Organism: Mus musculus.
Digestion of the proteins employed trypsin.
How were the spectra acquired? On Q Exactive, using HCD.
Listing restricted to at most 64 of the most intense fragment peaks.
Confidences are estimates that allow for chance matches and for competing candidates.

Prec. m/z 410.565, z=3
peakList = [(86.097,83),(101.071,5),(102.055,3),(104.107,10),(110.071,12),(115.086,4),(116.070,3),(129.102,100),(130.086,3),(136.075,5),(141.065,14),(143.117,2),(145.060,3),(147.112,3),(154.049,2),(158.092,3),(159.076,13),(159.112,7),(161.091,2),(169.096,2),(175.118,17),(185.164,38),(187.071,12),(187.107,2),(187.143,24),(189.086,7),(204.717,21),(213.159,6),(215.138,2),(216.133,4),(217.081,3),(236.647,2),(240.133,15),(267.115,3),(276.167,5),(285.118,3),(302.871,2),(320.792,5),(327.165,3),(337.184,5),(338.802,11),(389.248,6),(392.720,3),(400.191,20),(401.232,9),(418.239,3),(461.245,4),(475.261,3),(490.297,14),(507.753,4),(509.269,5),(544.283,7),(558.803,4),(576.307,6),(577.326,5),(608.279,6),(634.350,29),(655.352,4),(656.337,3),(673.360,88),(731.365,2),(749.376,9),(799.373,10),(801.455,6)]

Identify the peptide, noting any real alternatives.
IVSEKPTTQAR
Estimated probability: 99%

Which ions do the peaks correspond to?
86.097 Imm-L/I; 101.071 Imm-Q; 102.055 Imm-E; 158.092 y1-NH3; 175.118 y1; 185.164 a2; 213.159 b2; 337.184 y6++; 392.720 y7-NH3++; 401.232 y7++; 475.261 y4; 509.269 y9++; 558.803 y10++; 576.307 y5; 655.352 y6-H2O; 656.337 y6-NH3; 673.360 y6; 801.455 y7

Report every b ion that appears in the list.
b2.

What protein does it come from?
Coiled-coil domain-containing protein 9B (Ccdc9b, A3KGF9), residues 179 to 189.

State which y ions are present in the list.
y1, y4, y5, y6, y7, y9 and y10.

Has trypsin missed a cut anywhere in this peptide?
No.